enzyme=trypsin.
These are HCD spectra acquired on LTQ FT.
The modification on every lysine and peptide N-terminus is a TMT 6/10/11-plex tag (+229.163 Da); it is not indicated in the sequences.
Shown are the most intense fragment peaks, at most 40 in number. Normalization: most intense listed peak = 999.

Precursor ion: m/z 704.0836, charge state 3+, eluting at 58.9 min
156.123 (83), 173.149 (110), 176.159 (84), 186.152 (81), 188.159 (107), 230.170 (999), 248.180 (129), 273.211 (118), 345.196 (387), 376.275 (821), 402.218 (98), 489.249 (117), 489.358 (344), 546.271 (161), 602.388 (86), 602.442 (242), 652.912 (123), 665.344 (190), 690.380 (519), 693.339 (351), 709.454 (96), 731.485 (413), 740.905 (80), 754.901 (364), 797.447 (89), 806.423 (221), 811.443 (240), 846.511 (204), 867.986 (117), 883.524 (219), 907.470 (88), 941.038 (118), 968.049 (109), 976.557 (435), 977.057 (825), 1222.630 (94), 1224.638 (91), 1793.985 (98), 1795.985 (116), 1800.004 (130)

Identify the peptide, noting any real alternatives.
  DGSGFITKDELIK, probability 99%

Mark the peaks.
| m/z | ion |
|---|---|
| 230.170 | whole tag |
| 345.196 | b1+ |
| 376.275 | y1+ |
| 402.218 | b2+ |
| 489.249 | b3+ |
| 489.358 | y2+ |
| 546.271 | b4+ |
| 602.388 | y6++ |
| 602.442 | y3+ |
| 652.912 | y7++ |
| 665.344 | a5+ |
| 690.380 | b9++ |
| 693.339 | b5+ |
| 709.454 | y8++ |
| 731.485 | y4+ |
| 754.901 | b10++ |
| 806.423 | b6+ |
| 811.443 | b11++ |
| 846.511 | y5+ |
| 867.986 | b12++ |
| 883.524 | y12++ |
| 907.470 | b7+ |

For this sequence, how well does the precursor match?
The theoretical value, m/z 704.0836, yields a relative error of 0.0 ppm.